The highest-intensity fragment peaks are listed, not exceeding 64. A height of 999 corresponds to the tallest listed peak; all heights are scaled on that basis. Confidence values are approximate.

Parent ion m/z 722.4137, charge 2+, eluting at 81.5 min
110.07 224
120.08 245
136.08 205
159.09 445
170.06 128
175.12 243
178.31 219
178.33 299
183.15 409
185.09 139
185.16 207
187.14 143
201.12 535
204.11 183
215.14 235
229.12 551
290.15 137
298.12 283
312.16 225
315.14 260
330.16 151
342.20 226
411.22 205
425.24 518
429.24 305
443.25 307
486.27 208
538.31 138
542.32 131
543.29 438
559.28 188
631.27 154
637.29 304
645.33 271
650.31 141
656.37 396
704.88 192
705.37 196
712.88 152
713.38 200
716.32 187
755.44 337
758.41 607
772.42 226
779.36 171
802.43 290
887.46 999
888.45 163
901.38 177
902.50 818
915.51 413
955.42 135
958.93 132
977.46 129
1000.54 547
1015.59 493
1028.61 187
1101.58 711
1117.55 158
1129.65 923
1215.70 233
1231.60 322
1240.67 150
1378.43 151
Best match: EVTVIFVLGGPGAGK
How sure: 99%
Modifications: none
Molecular formula: C67H110N16O19
Calculated monoisotopic mass: 1442.8133 Da
Precursor error: -0.3 ppm
Explained intensity: 30%
Cleavages seen: 10 of 14
Observed mass: 1442.813 Da
Peak assignments: 902.50 -> y10; 229.12 -> b2; 201.12 -> a2; 1015.59 -> b10; 543.29 -> y7; 656.37 -> y8; 755.44 -> y9; 443.25 -> y10-17^2; 429.24 -> b4; 120.08 -> imm(F); 1215.70 -> y13; 312.16 -> b3-18; 486.27 -> y6; 411.22 -> b4-18; 330.16 -> b3; 1240.67 -> b13; 542.32 -> b5

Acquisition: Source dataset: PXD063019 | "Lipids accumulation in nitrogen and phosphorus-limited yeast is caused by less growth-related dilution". The study covers Yarrowia lipolytica and Rhodotorula toruloides. Protein cleavage by trypsin. Which fragmentation method? HCD.